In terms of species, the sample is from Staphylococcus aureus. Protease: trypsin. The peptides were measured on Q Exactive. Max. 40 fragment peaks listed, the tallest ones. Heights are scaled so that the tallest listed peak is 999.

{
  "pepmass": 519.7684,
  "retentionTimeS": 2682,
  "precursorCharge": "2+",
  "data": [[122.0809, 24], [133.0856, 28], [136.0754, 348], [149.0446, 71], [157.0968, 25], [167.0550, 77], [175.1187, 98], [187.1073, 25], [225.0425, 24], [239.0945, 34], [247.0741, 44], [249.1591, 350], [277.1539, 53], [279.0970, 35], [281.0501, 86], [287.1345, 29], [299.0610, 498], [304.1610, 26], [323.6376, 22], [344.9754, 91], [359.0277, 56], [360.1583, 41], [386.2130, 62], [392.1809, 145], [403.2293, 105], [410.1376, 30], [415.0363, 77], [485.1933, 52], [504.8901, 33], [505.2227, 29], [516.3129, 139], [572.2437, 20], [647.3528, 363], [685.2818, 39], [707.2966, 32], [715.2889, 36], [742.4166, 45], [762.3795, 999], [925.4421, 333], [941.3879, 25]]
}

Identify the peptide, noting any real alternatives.
LYDMIVER - 99%

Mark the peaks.
imm(Y) at 136.0754 | y_1 at 175.1187 | internal DM at 247.0741 | a_2 at 249.1591 | b_2 at 277.1539 | internal YD at 279.0970 | y_2-NH3 at 287.1345 | y_2 at 304.1610 | internal DMI at 360.1583 | b_3 at 392.1809 | y_3 at 403.2293 | internal YDM at 410.1376 | y_4 at 516.3129 | y_5 at 647.3528 | y_6 at 762.3795 | y_7 at 925.4421